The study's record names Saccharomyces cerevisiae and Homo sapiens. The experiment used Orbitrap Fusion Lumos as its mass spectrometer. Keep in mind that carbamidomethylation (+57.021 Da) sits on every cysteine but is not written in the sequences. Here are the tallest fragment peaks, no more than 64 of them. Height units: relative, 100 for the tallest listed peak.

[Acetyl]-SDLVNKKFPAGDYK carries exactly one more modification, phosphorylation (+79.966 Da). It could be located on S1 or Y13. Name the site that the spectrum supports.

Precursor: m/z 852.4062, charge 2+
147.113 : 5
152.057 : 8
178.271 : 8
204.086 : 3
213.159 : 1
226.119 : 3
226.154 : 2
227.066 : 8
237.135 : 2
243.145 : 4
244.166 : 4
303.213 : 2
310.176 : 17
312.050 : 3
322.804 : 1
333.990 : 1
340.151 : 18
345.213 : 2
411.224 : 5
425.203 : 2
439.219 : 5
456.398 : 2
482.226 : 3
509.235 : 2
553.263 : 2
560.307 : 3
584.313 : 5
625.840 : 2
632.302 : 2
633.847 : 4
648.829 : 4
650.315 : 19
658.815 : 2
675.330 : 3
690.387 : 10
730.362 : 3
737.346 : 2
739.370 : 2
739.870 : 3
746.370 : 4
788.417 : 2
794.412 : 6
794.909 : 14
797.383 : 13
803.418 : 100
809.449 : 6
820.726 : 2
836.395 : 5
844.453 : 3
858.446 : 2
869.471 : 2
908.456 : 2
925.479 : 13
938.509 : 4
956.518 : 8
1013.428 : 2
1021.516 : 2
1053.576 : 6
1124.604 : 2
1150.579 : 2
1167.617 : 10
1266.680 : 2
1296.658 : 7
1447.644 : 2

Answer: S1 ([Acetyl]-S[Phospho]DLVNKKFPAGDYK). Fits S1, not Y13: y2 at 310.176, y6 at 650.315 and y7 at 797.383.

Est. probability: 99%
What each peak is: y1 at 147.113, internal LV at 213.159, internal PAG at 226.119, b2-H3PO4 at 227.066, internal NK at 243.145, y2 at 310.176, b3-H3PO4 at 340.151, y3 at 425.203, b4-H3PO4 at 439.219, y4 at 482.226, y5 at 553.263, y10(2+) at 584.313, y6-H2O at 632.302, y11(2+) at 633.847, b12-H3PO4(2+) at 648.829, y6 at 650.315, y12(2+) at 690.387, b13-H3PO4(2+) at 730.362, y7 at 797.383, parent-H3PO4(2+) at 803.418, b7-H3PO4 at 809.449, y8-NH3 at 908.456, y8 at 925.479, b8-H3PO4 at 956.518, y9 at 1053.576, b10-H3PO4 at 1124.604, y10 at 1167.617, y11 at 1266.680, b12-H3PO4 at 1296.658